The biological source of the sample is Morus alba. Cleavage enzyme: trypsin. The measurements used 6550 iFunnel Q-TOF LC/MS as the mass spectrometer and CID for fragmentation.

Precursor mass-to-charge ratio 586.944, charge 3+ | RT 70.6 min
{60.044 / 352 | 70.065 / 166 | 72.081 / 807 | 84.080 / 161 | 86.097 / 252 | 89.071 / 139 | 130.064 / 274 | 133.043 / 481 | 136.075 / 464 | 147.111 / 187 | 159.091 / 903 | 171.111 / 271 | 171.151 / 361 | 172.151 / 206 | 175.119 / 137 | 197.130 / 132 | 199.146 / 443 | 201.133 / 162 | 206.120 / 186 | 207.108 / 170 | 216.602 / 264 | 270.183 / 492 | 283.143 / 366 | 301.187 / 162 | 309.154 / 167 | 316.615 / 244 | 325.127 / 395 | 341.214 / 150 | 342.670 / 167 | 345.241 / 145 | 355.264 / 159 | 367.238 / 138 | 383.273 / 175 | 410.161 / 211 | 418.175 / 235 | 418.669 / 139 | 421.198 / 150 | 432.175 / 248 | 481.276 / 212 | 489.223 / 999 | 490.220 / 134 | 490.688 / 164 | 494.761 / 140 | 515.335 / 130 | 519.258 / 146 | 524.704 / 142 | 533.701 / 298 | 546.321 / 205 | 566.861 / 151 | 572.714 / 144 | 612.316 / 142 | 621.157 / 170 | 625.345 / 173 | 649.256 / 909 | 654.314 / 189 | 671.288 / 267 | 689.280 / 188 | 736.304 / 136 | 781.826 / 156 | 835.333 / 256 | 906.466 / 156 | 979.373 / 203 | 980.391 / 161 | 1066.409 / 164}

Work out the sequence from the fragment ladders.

A neutral mass of 1757.810 Da follows from the precursor at m/z 586.944 with charge 3+.

Reading from the C-terminal end, the y series starts at water plus a proton (19.018):
y1 175.119: +156.101 = R
y? 489.223: +314.104 = a gap (residues unknown)
y? 649.256: +160.033 = C(+57.02)
y? 835.333: +186.077 = W
y? 979.373: +144.040 = a gap (could be G + S, in either order)
y? 1066.409: +87.036 = S
The gap from the last y ion to the whole peptide (MH+) is 692.41, which corresponds to a gap (residues unknown)

From the N-terminus, the b series, with one proton (1.007) as its origin:
b2 199.146: +198.139 = perhaps V + V
b3 270.183: +71.037 = A
b4 383.273: +113.090 = L/I
b5 546.321: +163.048 = Y

From b 546.321, y 1066.409 and the neutral mass: 147.09 = F

Putting the steps together: [198.139]ALYFS[144.040]WC[Carbamidomethyl][314.104]R. This is not a full sequence. L stands for leucine or isoleucine, which have the same mass.

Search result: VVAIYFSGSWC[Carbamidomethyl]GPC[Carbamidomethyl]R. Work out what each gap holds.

The gap of 198.139 is VV, calculated 198.137.
The gap of 144.040 is GS, calculated 144.053.
The gap of 314.104 is GPC[Carbamidomethyl], calculated 314.105.
Total: 1757.802 Da calculated, 1757.810 Da from the precursor.

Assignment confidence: 99%
Labelled peaks:
y1	175.119
y3++	216.602
y4	489.223
y5	649.256
y5++	325.127
y6	835.333
y6++	418.175
y8	979.373
y9	1066.409
b2	199.146
b3	270.183
b4	383.273
b5	546.321
y5-NH3++	316.615
y9-H2O++	524.704
y12-H2O++	736.304
b9-H2O	906.466
a2	171.151
VA internal	171.111
immonium S	60.044
immonium P	70.065
immonium V	72.081
immonium L/I	86.097
immonium C(cam)	133.043
immonium Y	136.075
immonium W	159.091